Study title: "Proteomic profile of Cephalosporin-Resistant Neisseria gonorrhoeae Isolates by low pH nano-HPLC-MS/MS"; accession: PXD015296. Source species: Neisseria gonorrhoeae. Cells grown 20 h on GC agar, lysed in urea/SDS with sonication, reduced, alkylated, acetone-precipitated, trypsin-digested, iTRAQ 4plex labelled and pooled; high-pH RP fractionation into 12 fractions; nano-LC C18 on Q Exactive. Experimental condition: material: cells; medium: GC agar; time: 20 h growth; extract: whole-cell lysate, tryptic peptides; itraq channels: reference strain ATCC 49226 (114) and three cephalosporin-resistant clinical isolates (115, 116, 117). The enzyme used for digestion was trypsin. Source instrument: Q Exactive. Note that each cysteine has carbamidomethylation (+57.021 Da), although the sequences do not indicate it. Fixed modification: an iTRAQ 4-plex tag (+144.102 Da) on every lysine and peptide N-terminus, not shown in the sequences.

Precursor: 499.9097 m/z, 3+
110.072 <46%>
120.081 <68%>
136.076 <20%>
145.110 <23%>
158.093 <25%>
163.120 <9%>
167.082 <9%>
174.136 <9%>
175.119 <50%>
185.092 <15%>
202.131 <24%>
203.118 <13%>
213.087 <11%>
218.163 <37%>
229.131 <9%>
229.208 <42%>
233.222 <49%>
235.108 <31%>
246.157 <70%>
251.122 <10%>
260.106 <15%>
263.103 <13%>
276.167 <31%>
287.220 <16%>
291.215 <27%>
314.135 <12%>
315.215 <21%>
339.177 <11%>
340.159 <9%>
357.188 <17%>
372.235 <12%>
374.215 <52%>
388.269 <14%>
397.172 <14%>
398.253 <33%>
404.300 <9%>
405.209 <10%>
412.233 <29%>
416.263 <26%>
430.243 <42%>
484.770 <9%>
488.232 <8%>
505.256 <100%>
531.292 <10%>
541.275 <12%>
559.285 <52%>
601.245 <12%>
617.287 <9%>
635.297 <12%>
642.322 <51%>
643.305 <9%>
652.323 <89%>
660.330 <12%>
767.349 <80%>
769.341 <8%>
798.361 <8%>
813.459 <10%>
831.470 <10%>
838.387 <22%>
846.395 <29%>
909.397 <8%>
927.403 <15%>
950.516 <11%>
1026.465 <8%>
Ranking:
* TPSETADFMQAR	0.99
Chemical formula: C60[13C]3H100N17[15N]O22S
Error: +1.4 ppm
Share of listed intensity explained: 65%
Backbone bonds with an ion: 9 of 11
Stretches of unproven order: P2-S3, Q10-A11
Annotation:
110.072 <46%> = ?
120.081 <68%> = F immonium
136.076 <20%> = ?
145.110 <23%> = tag ion
158.093 <25%> = y(1)-NH3
163.120 <9%> = ?
167.082 <9%> = internal PS-H2O
174.136 <9%> = ?
175.119 <50%> = y(1)
185.092 <15%> = internal PS
202.131 <24%> = ?
203.118 <13%> = ?
213.087 <11%> = ?
218.163 <37%> = a(1)
229.131 <9%> = y(2)-NH3
229.208 <42%> = ?
233.222 <49%> = ?
235.108 <31%> = internal DF-CO
246.157 <70%> = b(1)
251.122 <10%> = ?
260.106 <15%> = internal MQ
263.103 <13%> = internal DF
276.167 <31%> = ?
287.220 <16%> = ?
291.215 <27%> = ?
314.135 <12%> = internal PSE
315.215 <21%> = a(2)
339.177 <11%> = ?
340.159 <9%> = ?
357.188 <17%> = y(3)-NH3
372.235 <12%> = ?
374.215 <52%> = y(3)
388.269 <14%> = ?
397.172 <14%> = ?
398.253 <33%> = ?
404.300 <9%> = ?
405.209 <10%> = ?
412.233 <29%> = b(3)-H2O
416.263 <26%> = ?
430.243 <42%> = b(3)
484.770 <9%> = ?
488.232 <8%> = y(4)-NH3
505.256 <100%> = y(4)
531.292 <10%> = a(4)
541.275 <12%> = b(4)-H2O
559.285 <52%> = b(4)
601.245 <12%> = internal PSETAD
617.287 <9%> = ?
635.297 <12%> = y(5)-NH3
642.322 <51%> = b(5)-H2O
643.305 <9%> = ?
652.323 <89%> = y(5)
660.330 <12%> = b(5)
767.349 <80%> = y(6)
769.341 <8%> = ?
798.361 <8%> = ?
813.459 <10%> = ?
831.470 <10%> = ?
838.387 <22%> = y(7)
846.395 <29%> = b(7)
909.397 <8%> = ?
927.403 <15%> = ?
950.516 <11%> = ?
1026.465 <8%> = ?